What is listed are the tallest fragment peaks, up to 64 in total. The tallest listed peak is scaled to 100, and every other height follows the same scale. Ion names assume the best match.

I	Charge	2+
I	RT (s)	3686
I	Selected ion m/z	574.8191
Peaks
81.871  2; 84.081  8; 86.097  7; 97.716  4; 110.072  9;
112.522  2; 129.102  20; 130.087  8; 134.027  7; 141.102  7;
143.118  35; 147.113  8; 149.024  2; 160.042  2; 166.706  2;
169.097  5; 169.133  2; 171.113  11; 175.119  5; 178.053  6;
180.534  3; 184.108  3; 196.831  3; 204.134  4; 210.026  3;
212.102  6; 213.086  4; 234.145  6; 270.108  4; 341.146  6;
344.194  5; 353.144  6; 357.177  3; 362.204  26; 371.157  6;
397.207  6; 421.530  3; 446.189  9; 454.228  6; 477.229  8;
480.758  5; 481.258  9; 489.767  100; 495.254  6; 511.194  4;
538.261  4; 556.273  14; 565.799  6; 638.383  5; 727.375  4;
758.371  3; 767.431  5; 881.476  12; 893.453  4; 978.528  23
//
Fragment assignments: {"84.081": "K-NH3 immonium", "86.097": "L/I immonium", "129.102": "y1-H2O", "130.087": "y1-NH3", "143.118": "a2", "147.113": "y1", "171.113": "b2", "184.108": "int PN-CO", "212.102": "int PN", "234.145": "y2", "341.146": "int PNE", "357.177": "int NEL", "397.207": "y3", "454.228": "int PNEL", "480.758": "y8-H2O^2", "481.258": "y8-NH3^2", "489.767": "y8^2", "638.383": "y5", "767.431": "y6", "881.476": "y7", "978.528": "y8"}
What it could be:
1) AVPNELKYSK: almost certain, 99%
Mods: none
Formula: C52H85N13O16
Precursor mass error: -0.1 ppm
Intensity explained: 61%
Backbone bonds with an ion: 7 of 9
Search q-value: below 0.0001
Source protein: Glycine cleavage system H protein (gcvH, P64213)
Location: 2-11

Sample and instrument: Taxon: Staphylococcus aureus. Conditions of this sample: material: cytoplasmic proteins; method: label-free nanoLC-MS/MS. Proteins were digested with trypsin.